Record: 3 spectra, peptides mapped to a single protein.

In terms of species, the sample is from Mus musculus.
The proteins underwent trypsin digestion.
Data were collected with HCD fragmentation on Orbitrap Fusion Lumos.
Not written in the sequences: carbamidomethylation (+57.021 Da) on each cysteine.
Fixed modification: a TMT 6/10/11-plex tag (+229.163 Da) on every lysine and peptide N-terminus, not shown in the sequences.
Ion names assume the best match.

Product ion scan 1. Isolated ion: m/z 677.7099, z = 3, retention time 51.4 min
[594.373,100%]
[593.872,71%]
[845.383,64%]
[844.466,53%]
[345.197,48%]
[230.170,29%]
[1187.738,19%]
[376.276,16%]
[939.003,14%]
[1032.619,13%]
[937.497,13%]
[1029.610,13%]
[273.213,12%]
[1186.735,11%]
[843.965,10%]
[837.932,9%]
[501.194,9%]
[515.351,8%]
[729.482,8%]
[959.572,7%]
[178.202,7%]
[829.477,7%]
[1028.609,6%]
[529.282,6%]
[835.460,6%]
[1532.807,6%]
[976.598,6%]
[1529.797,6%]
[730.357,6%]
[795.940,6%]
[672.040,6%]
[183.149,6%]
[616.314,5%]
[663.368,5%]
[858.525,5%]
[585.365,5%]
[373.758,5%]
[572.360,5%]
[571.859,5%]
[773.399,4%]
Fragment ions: 376.276 = y1; 373.758 = y4²⁺; 976.598 = y6; 1186.735 = y8; 593.872 = y8²⁺; 843.965 = y13²⁺; 345.197 = b1; 529.282 = b3; 616.314 = b4; 730.357 = b5; 845.383 = b6; 515.351 = y2-NH3; 729.482 = y4-NH3; 858.525 = y5-NH3; 959.572 = y6-NH3; 835.460 = y13-NH3²⁺; 672.040 = parent-NH3³⁺; 501.194 = int. PSSND; 230.170 = tag ion; 594.373 = y8²⁺ M+1
Sequences that fit:
* DPSSNDPLTETIRK	99%

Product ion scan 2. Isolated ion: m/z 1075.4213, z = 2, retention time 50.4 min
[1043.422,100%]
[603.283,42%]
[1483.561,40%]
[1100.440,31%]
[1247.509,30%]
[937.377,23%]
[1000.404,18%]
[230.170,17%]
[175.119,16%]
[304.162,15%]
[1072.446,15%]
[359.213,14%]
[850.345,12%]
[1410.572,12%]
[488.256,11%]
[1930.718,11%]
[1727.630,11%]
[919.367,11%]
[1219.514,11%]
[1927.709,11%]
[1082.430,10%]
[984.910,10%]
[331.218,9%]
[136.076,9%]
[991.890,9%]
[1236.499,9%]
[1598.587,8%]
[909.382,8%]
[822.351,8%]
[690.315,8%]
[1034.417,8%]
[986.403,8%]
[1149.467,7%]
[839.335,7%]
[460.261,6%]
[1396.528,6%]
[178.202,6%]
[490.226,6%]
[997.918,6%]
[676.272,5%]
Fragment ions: 175.119 = y1; 304.162 = y2; 359.213 = b1; 488.256 = b2; 603.283 = b3; 690.315 = b4; 850.345 = b5; 937.377 = b6; 1100.440 = b7; 1247.509 = b8; 1410.572 = b9; 676.272 = y5-CH4SO; 839.335 = y6-CH4SO; 986.403 = y7-CH4SO; 1149.467 = y8-CH4SO; 1236.499 = y9-CH4SO; 1396.528 = y10-CH4SO; 1483.561 = y11-CH4SO; 1598.587 = y12-CH4SO; 1727.630 = y13-CH4SO; 919.367 = b6-H2O; 1082.430 = b7-H2O; 331.218 = a1; 460.261 = a2; 822.351 = a5; 909.382 = a6; 1072.446 = a7; 1219.514 = a8; 1043.422 = parent-CH4SO²⁺; 136.076 = imm Y; 230.170 = tag ion
Sequences that fit:
* EEDSCSYFYCM(ox)EER	99%

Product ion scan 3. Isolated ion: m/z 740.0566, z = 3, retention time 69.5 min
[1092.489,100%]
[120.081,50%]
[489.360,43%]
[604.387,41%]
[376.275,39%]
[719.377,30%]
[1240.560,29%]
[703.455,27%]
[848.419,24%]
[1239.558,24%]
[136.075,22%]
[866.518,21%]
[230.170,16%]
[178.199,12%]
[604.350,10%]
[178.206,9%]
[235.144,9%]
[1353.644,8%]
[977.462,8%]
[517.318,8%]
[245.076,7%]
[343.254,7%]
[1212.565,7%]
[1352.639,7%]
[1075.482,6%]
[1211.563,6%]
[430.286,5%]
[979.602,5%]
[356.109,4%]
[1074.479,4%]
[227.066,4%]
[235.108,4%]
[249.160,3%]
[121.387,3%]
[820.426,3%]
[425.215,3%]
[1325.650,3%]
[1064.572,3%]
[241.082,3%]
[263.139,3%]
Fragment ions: 376.275 = y1; 489.360 = y2; 604.387 = y3; 703.455 = y4; 866.518 = y5; 979.602 = y6; 343.254 = b1; 430.286 = b2; 517.318 = b3; 604.350 = b4; 719.377 = b5; 848.419 = b6; 977.462 = b7; 1092.489 = b8; 1239.558 = b9; 1352.639 = b10; 1074.479 = b8-H2O; 820.426 = a6; 1211.563 = a9; 227.066 = int. DE-H2O; 235.144 = int. YV-CO; 245.076 = int. DE; 263.139 = int. YV; 120.081 = imm F; 136.075 = imm Y; 230.170 = tag ion; 1212.565 = a9 M+1; 1240.560 = b9 M+1; 1353.644 = b10 M+1
Sequences that fit:
* LSSSDEEDFLYVDIK	99%

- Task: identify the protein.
  Murinoglobulin-1 (Mug1, P28665).

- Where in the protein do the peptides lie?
  LSSSDEEDFLYVDIK (94-108), EEDSCSYFYCMEER (417-430), DPSSNDPLTETIRK (722-735).

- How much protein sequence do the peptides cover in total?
  The peptides include 43 of the 1476 residues of the protein (3%).